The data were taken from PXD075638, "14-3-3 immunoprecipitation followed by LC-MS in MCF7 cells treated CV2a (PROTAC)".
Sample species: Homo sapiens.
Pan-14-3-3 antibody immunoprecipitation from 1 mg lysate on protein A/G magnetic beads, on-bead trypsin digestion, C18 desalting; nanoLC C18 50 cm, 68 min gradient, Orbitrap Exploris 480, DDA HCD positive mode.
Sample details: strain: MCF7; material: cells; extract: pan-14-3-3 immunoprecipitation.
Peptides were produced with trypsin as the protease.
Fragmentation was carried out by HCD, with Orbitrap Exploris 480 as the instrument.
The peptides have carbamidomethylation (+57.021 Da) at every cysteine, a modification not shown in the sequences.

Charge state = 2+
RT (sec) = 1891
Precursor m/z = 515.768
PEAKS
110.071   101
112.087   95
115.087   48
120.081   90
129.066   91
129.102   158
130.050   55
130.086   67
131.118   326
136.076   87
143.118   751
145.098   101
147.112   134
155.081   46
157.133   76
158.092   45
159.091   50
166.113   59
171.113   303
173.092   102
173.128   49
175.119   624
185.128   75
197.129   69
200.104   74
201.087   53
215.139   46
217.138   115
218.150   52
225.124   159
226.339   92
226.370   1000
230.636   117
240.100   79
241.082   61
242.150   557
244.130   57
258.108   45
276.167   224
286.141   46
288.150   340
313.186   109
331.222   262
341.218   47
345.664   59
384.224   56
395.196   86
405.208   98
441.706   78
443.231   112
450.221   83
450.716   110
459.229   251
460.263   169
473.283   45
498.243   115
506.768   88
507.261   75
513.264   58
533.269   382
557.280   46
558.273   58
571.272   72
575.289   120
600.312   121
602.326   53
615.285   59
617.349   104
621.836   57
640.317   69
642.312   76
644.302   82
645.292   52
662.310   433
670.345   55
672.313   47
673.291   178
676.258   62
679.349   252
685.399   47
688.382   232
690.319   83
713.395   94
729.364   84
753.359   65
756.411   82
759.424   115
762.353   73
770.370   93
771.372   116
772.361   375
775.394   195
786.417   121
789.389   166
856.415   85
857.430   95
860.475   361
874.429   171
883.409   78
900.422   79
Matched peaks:
y1 +R: 175.119
y2 +R: 331.222
y3 +E: 460.263
b2 +QA: 200.104
b3 +L: 313.186
b5 +EE: 571.272
b7 +ER: 856.415
y1-NH3: 158.092
p-H2O++: 506.768
imm(R-NH3): 112.087
Assignment: QALEEERR
How sure: strong, 90%
PTMs: none
Elemental formula: C41H71N15O16
Calculated monoisotopic mass: 1029.5203 Da
Share of listed intensity explained: 12%
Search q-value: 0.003
Another precursor seems to contribute: LAQAEEQLEQETR, charge 3, m/z 515.59; its peaks: b2 185.128, y2 276.167, b4 384.224, y3 405.208, b5 513.264, y4 533.269, b6 642.312, y5 662.310, b7 770.370, y6 775.394